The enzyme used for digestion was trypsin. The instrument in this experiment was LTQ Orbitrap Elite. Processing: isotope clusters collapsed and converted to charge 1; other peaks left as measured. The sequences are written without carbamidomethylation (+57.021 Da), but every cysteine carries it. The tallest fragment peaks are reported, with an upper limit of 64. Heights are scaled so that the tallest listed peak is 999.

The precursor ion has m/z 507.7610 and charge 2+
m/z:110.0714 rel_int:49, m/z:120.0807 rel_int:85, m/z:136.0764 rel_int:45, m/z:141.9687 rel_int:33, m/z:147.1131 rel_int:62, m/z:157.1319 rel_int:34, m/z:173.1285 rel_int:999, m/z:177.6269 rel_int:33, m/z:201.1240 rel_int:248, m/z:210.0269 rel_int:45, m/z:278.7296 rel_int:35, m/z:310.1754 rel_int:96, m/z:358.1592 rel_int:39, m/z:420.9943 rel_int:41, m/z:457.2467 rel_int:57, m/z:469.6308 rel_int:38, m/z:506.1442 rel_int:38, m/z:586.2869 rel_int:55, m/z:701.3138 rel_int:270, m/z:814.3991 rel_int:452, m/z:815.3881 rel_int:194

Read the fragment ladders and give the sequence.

Neutral precursor mass: 1013.507 Da, from m/z 507.7610 at charge 2+.

Here is the y series, read from the C-terminus and starting from water plus a proton (19.018):
y1 147.1131: +128.0953 = K
y2 310.1754: +163.0623 = Y
y3 457.2467: +147.0713 = F
y4 586.2869: +129.0402 = E
y5 701.3138: +115.0269 = D
y6 814.3991: +113.0853 = L/I
The gap from the last y ion to the whole peptide (MH+) is 200.12, which corresponds to a gap consistent with L/I + S, or T + V

Putting the steps together: [200.12]LDEFYK. This is not a full sequence. Each L may be isoleucine.

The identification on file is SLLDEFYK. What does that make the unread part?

- SL: calculated 200.116, observed 200.12
Peptide mass: 1013.507 Da (calculated).

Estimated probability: 99%
Assigned peaks: y1 at 147.11, y2 at 310.18, y3 at 457.25, y4 at 586.29, y5 at 701.31, y6 at 814.40, b2 at 201.12, a2 at 173.13, LDE internal at 358.16, immonium F at 120.08, immonium Y at 136.08